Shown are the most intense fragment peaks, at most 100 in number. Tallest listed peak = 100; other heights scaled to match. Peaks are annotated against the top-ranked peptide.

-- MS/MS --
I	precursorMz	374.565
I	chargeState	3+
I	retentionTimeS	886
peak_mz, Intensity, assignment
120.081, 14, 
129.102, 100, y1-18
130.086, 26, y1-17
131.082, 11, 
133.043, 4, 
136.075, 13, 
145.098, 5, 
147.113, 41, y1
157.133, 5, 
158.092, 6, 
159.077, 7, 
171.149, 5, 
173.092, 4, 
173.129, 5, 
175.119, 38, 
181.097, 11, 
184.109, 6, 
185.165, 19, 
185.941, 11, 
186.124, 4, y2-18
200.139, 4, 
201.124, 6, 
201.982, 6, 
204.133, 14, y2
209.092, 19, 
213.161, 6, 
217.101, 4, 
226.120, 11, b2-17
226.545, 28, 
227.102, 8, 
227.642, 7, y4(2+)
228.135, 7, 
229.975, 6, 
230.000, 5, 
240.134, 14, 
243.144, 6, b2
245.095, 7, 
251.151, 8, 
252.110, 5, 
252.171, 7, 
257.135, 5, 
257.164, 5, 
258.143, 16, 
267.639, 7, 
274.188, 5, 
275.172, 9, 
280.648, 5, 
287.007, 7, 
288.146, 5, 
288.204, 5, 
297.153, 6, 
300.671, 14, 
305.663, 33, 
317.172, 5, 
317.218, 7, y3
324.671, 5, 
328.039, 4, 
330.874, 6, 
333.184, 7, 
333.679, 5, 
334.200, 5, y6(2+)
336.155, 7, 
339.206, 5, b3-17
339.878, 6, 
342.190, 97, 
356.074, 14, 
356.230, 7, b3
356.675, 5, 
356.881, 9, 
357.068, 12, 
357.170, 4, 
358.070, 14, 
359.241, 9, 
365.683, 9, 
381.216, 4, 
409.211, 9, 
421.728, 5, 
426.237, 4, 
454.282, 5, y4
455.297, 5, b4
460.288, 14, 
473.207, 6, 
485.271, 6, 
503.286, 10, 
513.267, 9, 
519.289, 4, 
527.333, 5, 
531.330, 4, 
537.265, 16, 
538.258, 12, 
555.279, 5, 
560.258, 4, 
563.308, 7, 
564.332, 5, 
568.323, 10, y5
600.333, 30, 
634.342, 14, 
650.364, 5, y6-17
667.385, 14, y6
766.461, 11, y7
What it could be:
1. NKLVVNHLGK (0.99)
Explained intensity: 26%
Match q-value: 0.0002
Residues whose order the peaks leave open: N1-K2

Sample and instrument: Organism: Fomitopsis pinicola. Peptides were generated by digestion with trypsin. The mass spectrometer was Orbitrap Exploris 480.